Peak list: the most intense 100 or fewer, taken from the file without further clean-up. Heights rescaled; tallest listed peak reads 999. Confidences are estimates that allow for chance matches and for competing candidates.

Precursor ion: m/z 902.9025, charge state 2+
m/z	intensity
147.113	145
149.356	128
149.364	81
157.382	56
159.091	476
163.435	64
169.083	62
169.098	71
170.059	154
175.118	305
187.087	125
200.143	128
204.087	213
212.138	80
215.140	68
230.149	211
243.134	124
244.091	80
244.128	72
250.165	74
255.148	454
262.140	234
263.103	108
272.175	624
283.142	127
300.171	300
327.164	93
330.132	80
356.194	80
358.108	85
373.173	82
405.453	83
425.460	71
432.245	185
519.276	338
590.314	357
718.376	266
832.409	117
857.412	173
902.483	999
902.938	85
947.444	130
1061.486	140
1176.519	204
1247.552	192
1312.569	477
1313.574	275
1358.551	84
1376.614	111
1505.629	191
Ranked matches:
1. WLEEADNNN(deam)GAASGIDK 50%
2. WLEEADNN(deam)NGAASGIDK 45%
Neutral mass: 1803.790 Da
Peak labels for the leading candidate: 272.175 a2, 159.091 W immonium, 590.314 y6, 519.276 y5, 300.171 b2, 718.376 y8, 262.140 y2, 1176.519 y12, 1247.552 y13, 1505.629 y15, 432.245 y4, 147.113 y1, 1061.486 y11, 947.444 y10, 243.134 int LE, 373.173 int SGID, 244.091 int N(deam)GA, 330.132 int EEA, 244.128 y2-H2O, 215.140 int LE-CO

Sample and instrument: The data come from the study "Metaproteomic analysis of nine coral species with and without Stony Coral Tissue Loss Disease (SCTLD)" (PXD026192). Sample conditions: organism: Dichocoenia stokesii; material: coral nubbin (tissue with skeleton). Digest: trypsin. The mass spectrometer was Orbitrap Fusion Lumos.